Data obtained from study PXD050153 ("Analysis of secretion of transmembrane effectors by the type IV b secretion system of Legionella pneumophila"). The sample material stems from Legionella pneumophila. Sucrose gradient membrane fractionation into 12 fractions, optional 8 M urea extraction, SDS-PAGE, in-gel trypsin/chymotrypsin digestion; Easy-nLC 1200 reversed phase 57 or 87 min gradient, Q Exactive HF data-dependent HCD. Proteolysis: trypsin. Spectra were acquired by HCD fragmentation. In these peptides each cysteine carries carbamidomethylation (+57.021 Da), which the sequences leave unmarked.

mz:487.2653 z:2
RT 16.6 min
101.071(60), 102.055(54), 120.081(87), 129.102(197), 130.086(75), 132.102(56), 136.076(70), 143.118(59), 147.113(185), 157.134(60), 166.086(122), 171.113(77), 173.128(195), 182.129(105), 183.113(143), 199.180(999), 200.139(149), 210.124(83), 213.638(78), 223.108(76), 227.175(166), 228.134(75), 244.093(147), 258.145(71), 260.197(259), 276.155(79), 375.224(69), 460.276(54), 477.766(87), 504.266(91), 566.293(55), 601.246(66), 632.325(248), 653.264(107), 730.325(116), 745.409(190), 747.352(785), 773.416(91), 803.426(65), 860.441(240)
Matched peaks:
- immonium E, 102.055
- y1-18, 129.102
- y1-17, 130.086
- y1, 147.113
- a2, 199.180
- internal IN-28, 200.139
- b2, 227.175
- internal IN, 228.134
- internal NE, 244.093
- y2, 260.197
- y3, 375.224
- y4, 504.266
- y6-17, 730.325
- y6, 747.352
- y7, 860.441
Rank 1: LINEEDIK [0.50]; or LINEEDLK [0.50]
Mass alone cannot separate the I and L versions.
Measured neutral mass: 972.516 Da